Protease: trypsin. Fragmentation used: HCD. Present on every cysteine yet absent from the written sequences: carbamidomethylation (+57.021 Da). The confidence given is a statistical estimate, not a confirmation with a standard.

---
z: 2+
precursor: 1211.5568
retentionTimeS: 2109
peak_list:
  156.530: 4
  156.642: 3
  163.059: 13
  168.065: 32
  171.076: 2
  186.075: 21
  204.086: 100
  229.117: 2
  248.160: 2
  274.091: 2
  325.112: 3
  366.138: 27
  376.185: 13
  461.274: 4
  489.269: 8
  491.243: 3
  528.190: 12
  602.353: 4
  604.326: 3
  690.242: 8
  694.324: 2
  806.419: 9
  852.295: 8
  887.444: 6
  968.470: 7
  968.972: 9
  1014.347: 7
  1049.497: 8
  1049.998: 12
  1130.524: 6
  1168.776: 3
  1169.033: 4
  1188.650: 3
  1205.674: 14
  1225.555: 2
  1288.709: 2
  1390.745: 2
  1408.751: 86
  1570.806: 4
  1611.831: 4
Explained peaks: y2 248.16, y4 491.24, y5 604.33, b2 229.12, b3 376.19, b4 489.27, b5 602.35, a4 461.27, HexNAc-2H2O 168.07, HexNAc-H2O 186.08, HexNAc 204.09, HexHexNAc 366.14, Hex2HexNAc 528.19, Y2^2+ 806.42, Y3^2+ 887.44, Y4^2+ 968.47, Y5^2+ 1049.50, Y0 1205.67, Y1 1408.75, Y2 1611.83, Y4^2+ iso1 968.97, Y5^2+ iso1 1050.00
Proposed peptide: LDFIILN[Glycan:HexNAc2Hex5]ETK
Estimated confidence: fairly confident
Formula: C102H168N14O52 | Monoisotopic mass: 2421.0932 Da | Mass error: +2.4 ppm | Backbone bonds with an ion: 6 of 9 | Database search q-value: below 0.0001